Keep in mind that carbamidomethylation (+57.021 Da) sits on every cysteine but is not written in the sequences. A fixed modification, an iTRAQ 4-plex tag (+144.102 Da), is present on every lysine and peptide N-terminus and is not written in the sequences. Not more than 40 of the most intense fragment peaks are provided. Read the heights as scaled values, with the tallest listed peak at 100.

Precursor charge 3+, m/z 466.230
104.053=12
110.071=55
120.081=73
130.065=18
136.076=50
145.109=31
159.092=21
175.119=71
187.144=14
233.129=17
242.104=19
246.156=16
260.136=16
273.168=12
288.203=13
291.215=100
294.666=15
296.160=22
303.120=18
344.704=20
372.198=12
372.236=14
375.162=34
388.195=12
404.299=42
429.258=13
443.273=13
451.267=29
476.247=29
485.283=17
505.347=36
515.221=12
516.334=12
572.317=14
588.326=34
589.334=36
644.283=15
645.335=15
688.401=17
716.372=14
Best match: DDWTFHYLR
Assignment confidence: 99%
Alternatives: -
Calculated mass: 1395.6693 Da
Cleavages seen: 6 of 8
Source protein: NADH dehydrogenase [ubiquinone] 1 alpha subcomplex subunit 10, mitochondrial (Ndufa10, Q99LC3)
Precursor neutral mass: 1395.668 Da
Marked peaks: 110.071 [imm. H], 120.081 [imm. F], 136.076 [imm. Y], 145.109 [whole tag], 159.092 [imm. W], 175.119 [y1], 260.136 [b1], 288.203 [y2], 294.666 [y4++], 375.162 [b2], 451.267 [y3], 588.326 [y4], 644.283 [b4-H2O]

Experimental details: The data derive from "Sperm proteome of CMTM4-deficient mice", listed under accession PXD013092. Sample organism: Mus musculus. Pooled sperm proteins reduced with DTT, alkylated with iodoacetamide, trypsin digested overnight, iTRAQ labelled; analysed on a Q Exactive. The sample: material: sperm; itraq mix: Cmtm4 knockout and wild type. Proteolysis: trypsin. MS/MS acquired on Q Exactive.